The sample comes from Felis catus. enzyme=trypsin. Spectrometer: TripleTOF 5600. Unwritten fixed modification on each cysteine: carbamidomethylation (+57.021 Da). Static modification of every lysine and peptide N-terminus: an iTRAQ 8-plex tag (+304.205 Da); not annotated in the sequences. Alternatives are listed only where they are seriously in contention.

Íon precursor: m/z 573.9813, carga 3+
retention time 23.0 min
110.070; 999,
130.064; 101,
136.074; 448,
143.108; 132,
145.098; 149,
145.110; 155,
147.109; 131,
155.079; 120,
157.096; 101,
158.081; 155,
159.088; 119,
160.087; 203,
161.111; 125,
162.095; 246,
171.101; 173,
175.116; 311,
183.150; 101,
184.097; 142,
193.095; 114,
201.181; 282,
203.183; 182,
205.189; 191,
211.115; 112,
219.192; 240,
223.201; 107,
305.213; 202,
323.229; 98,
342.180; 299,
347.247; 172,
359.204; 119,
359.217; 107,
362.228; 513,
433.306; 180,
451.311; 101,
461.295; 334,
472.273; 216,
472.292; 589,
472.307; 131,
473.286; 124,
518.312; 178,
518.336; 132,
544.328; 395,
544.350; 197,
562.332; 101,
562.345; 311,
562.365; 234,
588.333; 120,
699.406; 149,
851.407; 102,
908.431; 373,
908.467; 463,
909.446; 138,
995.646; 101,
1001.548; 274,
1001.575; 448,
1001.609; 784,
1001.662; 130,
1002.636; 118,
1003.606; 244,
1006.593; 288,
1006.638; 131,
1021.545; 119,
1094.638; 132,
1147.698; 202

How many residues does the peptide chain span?
13 amino acid residues.

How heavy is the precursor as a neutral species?
(m/z − 1.00728) × 3 = 1718.922 Da.

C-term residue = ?
R = arginine.

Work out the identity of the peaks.
110.070	H immonium
136.074	Y immonium
171.101	y3-H2O 2+
175.116	y1
342.180	y3-NH3
359.204	y3
362.228	b1
433.306	a2
461.295	b2
472.292	y4
544.350	b3-H2O
562.345	b3
699.406	b4
851.407	y7
908.431	y8
1021.545	y9

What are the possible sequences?
GVTHIGYTDLPSR, probability 99%

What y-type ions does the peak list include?
y1, y3, y4, y7, y8 and y9.

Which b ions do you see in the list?
b1, b2, b3 and b4.

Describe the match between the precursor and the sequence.
-2.2 ppm, based on a calculated m/z of 573.9826.